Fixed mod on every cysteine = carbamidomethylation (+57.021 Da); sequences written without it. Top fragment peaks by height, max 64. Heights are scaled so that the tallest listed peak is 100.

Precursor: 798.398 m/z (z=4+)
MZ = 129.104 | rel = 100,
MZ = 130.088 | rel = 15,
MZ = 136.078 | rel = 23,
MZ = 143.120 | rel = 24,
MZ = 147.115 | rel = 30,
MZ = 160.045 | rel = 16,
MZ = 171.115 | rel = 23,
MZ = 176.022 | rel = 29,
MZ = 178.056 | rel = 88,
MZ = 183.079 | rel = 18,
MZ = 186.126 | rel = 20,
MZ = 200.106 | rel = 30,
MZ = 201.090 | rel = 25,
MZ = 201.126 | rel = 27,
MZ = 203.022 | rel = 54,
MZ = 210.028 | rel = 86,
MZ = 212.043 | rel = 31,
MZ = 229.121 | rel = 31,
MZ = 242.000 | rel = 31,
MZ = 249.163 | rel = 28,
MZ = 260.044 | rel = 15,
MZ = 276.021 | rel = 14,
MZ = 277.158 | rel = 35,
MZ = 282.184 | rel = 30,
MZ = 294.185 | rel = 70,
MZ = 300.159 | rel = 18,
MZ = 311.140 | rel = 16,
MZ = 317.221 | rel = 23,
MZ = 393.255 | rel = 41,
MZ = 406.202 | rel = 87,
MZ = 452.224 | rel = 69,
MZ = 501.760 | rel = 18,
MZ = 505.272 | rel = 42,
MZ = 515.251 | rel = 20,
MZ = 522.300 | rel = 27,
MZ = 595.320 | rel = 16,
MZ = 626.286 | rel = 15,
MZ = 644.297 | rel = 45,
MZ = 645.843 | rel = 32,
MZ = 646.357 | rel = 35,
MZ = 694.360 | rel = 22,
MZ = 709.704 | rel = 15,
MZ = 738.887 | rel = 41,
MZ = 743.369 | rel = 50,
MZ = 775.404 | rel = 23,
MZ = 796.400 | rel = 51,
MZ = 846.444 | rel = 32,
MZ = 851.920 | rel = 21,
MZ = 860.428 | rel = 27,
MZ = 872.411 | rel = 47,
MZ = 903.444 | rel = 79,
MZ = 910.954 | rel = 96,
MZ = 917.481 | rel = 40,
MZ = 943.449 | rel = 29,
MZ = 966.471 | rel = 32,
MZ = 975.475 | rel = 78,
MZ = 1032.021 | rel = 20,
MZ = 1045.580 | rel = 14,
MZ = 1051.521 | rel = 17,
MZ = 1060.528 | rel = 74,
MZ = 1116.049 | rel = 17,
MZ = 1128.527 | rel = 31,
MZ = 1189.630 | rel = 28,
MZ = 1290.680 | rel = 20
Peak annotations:
y1-H2O+	129.104
y1-NH3+	130.088
int(GL-CO)	143.120
y1+	147.115
int(GL)	171.115
int(EA-H2O)	183.079
b2+	186.126
int(AQ)	200.106
int(EA)	201.090
int(EV-CO)	201.126
int(EV)	229.121
int(AEV)	300.159
y3+	317.221
b5+	515.251
y12++	595.320
b6-H2O+	626.286
b6+	644.297
y13++	645.843
y6+	646.357
y14++	738.887
b7+	743.369
y7+	775.404
y15++	796.400
y8+	846.444
y16-NH3++	851.920
y16++	860.428
b8+	872.411
y17++	910.954
y9+	917.481
b9+	943.449
y18-H2O++	966.471
y18++	975.475
y19++	1032.021
y10+	1045.580
y20-H2O++	1051.521
y20++	1060.528
y21-NH3++	1116.049
b11+	1128.527
y12+	1189.630
y13+	1290.680
Plausible peptides:
#1 GKEEAEVEAQGLETQDWTGSKAAENSQGLK, 0.90
Modifications: none; Calculated mass: 3189.5062 Da; Protein match: RIKEN cDNA 4930407I10 gene (4930407I10Rik, D3Z5T8); Taxon: Mus musculus; Observed mass: 3189.563 Da; Order not shown by the fragments: G1-K2, E3-A5, G19-S20, N25-Q27, G28-L29

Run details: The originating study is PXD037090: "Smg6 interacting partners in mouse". Sample origin: Mus musculus. Conditions of this sample: material: testis lysate; treatment: immunoprecipitation with anti-SMG7. Digest: trypsin. For these measurements the instrument was LTQ Orbitrap Elite and fragmentation was done by HCD.